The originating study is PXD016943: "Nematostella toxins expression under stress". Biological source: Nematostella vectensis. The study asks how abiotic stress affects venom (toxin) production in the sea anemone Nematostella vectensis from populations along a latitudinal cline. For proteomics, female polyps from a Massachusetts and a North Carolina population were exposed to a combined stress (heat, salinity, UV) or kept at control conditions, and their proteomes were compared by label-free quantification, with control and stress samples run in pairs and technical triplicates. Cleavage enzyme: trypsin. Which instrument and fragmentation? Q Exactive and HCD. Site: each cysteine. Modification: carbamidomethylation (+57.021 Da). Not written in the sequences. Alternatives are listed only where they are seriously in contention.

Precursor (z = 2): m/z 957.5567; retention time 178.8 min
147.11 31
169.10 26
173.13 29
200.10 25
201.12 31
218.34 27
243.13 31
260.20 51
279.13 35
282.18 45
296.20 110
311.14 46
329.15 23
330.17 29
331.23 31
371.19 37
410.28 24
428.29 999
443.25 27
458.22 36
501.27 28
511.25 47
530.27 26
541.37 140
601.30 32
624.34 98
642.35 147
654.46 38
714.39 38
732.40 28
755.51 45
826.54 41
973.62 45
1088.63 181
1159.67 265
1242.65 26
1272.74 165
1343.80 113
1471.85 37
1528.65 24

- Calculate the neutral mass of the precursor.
  Using (m/z − 1.00728) × 2, the mass is 1913.099 Da.

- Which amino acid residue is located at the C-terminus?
  Lysine (K)

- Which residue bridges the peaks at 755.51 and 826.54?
  A residue mass of 71.04, that of alanine (A), matches the observed gap of 71.03.

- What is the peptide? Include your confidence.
  #1 LSIEQALADFATLIPALK (99%)

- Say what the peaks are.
  147.11 [y1], 169.10 [internal PA], 173.13 [a2], 200.10 [internal QA], 201.12 [b2], 243.13 [internal IE], 260.20 [y2], 282.18 [internal IPA], 296.20 [b3-H2O], 311.14 [internal EQA-H2O], 329.15 [internal EQA], 330.17 [internal SIE], 331.23 [y3], 371.19 [internal IEQ], 410.28 [y4-H2O], 428.29 [y4], 443.25 [b4], 458.22 [internal SIEQ], 541.37 [y5], 624.34 [b6-H2O], 642.35 [b6], 654.46 [y6], 755.51 [y7], 826.54 [y8], 973.62 [y9], 1088.63 [y10], 1159.67 [y11], 1242.65 [b12-H2O], 1272.74 [y12], 1343.80 [y13], 1471.85 [y14]

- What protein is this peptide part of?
  Dipeptidyl peptidase 2 (NEMVEDRAFT_v1g84126, A7RK54), residues 98 to 115 (shared; other genes: 1).

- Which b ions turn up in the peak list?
  b2, b4 and b6.